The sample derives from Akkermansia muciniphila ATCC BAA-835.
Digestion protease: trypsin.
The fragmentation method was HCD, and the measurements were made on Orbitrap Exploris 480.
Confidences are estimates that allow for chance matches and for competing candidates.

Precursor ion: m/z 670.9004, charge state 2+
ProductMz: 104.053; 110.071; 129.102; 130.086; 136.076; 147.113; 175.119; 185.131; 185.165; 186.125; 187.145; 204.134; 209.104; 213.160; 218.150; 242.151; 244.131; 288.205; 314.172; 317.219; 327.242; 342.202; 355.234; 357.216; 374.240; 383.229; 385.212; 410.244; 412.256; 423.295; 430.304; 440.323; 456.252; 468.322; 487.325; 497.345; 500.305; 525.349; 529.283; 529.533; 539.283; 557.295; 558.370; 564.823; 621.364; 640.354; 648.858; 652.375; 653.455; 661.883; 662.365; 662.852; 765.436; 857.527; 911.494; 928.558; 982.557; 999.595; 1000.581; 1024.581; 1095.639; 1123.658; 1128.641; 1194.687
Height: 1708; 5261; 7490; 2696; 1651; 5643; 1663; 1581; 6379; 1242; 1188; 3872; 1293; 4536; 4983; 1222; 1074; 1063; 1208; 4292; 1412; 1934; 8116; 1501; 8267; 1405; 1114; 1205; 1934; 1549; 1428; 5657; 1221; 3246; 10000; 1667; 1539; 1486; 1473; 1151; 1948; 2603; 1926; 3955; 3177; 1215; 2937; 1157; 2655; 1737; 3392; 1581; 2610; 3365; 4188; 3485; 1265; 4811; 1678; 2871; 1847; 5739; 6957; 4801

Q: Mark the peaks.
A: y1+ +K 147.113, y2+ +A 218.150, y3+ +V 317.219, y4+ +I 430.304, y8+ 857.527, y9+ +A 928.558, y10+ +A 999.595, y10++ 500.305, y11+ +E 1128.641, y11++ 564.823, y12++ +L 621.364, b2+ +VL 213.160, b3+ +E 342.202, b9+ 911.494, b9++ 456.252, b10+ +I 1024.581, b11+ +V 1123.658, b12+ +A 1194.687, y1-H2O+ 129.102, y1-NH3+ 130.086, a2+ 185.165, internal LEA 314.172, internal LEAA 385.212

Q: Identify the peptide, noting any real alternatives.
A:
1. VLEAAGVRDIVAK: 99%

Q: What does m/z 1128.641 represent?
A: mz=1128.641; ion=y11+; description=the last 11 residues (EAAGVRDIVAK), charge 1+